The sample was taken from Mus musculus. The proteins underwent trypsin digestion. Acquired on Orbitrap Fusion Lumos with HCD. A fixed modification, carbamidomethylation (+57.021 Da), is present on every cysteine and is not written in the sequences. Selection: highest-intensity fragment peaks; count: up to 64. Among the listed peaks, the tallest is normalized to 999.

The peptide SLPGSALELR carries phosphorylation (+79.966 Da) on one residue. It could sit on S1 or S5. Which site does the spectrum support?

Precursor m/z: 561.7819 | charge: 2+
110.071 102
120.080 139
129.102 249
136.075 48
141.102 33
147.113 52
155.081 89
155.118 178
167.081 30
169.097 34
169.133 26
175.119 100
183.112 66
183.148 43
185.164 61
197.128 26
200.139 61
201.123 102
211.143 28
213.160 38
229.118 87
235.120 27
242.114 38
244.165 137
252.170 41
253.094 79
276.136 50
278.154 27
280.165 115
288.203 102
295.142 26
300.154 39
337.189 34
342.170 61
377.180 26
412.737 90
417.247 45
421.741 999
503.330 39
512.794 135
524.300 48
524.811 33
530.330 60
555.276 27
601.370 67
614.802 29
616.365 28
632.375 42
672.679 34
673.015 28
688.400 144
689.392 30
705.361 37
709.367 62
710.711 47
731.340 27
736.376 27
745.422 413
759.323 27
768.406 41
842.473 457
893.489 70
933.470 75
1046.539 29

Modified at S1: S[+79.9663]LPGSALELR. When tested against y8(2+) at 421.741, y7 at 745.422 and y8 at 842.473, the placement at S1 holds and the placement at S5 does not.

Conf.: 99%
Peak identities: 175.12 y1, 288.20 y2, 417.25 y3, 530.33 y4, 601.37 y5, 688.40 y6, 745.42 y7, 842.47 y8, 421.74 y8(2+), 412.74 y8-18(2+), 183.11 b2-98, 280.17 b3-98, 337.19 b4-98, 253.09 a2, 512.79 parent-98(2+), 155.08 int PG, 183.15 int LP-28, 211.14 int LP, 242.11 int PGS, 555.28 int PGSALE